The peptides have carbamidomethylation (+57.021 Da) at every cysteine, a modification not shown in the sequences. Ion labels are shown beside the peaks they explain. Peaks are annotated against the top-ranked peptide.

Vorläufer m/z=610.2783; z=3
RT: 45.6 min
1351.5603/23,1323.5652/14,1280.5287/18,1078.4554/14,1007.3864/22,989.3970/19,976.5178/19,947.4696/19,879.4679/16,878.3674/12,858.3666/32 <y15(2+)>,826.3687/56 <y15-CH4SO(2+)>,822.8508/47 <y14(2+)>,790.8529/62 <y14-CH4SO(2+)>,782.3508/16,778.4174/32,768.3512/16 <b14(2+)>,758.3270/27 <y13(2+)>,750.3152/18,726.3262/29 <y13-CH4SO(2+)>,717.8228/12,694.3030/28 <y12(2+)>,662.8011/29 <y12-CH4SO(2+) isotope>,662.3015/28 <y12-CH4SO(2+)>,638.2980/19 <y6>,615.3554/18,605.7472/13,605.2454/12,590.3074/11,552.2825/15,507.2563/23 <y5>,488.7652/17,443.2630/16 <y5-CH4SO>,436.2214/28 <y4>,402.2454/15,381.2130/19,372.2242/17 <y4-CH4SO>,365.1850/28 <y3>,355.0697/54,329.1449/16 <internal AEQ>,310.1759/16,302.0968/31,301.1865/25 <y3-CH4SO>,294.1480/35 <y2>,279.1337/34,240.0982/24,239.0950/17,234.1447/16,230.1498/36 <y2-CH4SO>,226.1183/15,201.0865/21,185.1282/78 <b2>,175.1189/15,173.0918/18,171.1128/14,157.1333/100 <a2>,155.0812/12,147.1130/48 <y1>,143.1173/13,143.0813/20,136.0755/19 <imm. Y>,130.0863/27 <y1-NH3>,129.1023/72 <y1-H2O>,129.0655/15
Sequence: LAEQAERYDDMAAAM(+15.99)K, probability 0.98
Chemical formula: C75H121N21O28S2 | Calculated mass: 1827.8131 Da | Precursor mass error: -0.0 ppm | Intensity explained: 57% | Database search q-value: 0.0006 | Precursor neutral mass: 1827.813 Da | Residues the ladder does not order: A5-D10

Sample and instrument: Biological source: Mus musculus. Sample conditions: material: whole brain; genotype: microglia-specific Grb2 knockout (Cx3cr1-Cre Grb2 fl/fl); health: hydrocephalus. The protease used was trypsin. The fragmentation method was HCD, and the measurements were made on Q Exactive Plus.